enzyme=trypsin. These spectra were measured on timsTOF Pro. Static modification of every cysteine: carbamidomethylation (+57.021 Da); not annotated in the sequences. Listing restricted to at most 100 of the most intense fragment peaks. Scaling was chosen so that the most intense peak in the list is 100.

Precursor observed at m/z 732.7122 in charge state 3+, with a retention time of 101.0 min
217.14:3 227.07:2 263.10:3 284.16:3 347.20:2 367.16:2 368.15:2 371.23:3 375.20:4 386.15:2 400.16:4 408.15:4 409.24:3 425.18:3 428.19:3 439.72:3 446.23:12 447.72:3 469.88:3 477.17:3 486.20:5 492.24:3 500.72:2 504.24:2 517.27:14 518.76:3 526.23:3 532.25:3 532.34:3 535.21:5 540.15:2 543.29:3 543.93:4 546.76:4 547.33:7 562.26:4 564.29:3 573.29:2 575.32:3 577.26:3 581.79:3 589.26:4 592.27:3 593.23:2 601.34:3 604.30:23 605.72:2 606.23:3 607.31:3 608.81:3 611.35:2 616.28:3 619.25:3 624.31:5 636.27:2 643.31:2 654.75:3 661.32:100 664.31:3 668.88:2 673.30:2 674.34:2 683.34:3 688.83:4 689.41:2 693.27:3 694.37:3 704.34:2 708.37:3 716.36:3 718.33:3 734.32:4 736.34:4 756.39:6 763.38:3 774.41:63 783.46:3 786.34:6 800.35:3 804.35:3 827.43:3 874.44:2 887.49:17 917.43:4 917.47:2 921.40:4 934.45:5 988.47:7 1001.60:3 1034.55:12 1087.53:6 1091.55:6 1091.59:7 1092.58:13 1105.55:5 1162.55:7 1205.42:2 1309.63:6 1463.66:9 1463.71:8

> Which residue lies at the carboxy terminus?
R, that is, arginine.

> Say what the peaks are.
375.20 → y3+
446.23 → y4+
517.27 → y5+
604.30 → y6+
661.32 → y7+
774.41 → y8+
887.49 → y9+
1034.55 → y10+
1091.59 → y11+
535.21 → b5+
636.27 → b6+
1105.55 → b11+
1162.55 → b12+
1309.63 → b13+
643.31 → y7-H2O+
756.39 → y8-H2O+
619.25 → b6-NH3+
804.35 → b8-H2O+
917.43 → b9-H2O+
988.47 → b10-H2O+
1087.53 → b11-H2O+
263.10 → int FD
371.23 → int VSLA

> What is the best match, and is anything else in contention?
* GSFDQTVSLAVGFILGSAAAER (0.99)

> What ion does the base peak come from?
The annotation at m/z 661.32 is y7+, which stands for the last 7 residues (GSAAAER), charge 1+.

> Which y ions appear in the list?
y3, y4, y5, y6, y7, y8, y9, y10 and y11.